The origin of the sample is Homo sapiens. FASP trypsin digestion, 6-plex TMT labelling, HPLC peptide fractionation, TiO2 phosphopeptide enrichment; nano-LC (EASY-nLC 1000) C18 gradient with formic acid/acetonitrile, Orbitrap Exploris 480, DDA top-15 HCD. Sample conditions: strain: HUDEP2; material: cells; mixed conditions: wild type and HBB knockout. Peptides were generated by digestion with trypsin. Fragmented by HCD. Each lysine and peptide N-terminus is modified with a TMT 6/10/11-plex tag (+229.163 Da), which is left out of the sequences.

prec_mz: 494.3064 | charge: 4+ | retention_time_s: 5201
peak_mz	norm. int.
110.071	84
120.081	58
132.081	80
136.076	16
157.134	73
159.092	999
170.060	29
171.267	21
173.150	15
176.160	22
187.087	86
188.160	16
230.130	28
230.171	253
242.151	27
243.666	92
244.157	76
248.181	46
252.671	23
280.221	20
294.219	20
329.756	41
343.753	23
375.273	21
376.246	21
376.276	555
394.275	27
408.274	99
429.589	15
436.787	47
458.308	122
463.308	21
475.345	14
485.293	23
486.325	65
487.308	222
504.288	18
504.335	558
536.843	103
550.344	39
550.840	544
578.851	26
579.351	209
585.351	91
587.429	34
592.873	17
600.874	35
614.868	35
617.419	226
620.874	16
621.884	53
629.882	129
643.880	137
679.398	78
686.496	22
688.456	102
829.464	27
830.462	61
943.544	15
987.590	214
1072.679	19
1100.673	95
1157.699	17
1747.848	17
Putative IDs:
1. KVEGDIWALQK (prob. 99%)
PTMs: only the fixed ones
Formula: C83[13C]12H155N18[15N]3O23
Calculated monoisotopic mass: 1973.1918 Da
Precursor mass error: +2.4 ppm
Intensity explained: 70%
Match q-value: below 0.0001
Protein's organism: Homo sapiens
Annotation: W immonium = 159.092, tag ion = 230.171, int. LQ = 242.151, y(2)-NH3++ = 244.157, y(2)++ = 252.671, b(1)++ = 294.219, b(2)++ = 343.753, y(1)+ = 376.276, b(3)++ = 408.274, b(4)++ = 436.787, b(5)-H2O++ = 485.293, y(2)-H2O+ = 486.325, y(2)-NH3+ = 487.308, y(2)+ = 504.335, b(6)++ = 550.840, b(1)+ = 587.429, y(3)+ = 617.419, b(7)++ = 643.880, b(8)++ = 679.398, b(2)+ = 686.496, y(4)+ = 688.456, b(5)+ = 987.590, a(6)+ = 1072.679, b(6)+ = 1100.673